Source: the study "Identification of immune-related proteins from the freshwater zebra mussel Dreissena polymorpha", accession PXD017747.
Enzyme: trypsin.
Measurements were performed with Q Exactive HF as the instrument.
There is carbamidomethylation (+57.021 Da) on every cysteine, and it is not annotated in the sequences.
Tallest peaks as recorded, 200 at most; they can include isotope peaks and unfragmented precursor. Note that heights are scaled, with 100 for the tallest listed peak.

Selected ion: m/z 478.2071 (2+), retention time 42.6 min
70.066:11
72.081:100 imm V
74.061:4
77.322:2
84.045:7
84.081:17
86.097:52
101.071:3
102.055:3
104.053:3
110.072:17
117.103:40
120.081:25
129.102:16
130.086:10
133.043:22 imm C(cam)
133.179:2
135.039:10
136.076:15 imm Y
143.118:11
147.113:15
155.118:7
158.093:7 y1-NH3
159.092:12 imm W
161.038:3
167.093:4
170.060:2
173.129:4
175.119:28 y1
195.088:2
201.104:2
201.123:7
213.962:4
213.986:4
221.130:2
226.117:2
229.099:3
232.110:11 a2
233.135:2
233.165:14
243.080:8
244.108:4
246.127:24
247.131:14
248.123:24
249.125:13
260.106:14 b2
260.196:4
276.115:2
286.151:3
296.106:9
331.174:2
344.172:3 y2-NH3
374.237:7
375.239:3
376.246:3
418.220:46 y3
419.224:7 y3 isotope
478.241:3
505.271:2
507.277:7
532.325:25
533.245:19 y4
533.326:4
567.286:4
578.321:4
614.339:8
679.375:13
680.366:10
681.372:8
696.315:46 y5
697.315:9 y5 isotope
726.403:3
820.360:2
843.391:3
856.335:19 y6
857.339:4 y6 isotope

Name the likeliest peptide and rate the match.
VCYDGWR (98%)

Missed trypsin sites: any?
Missed cleavages: none.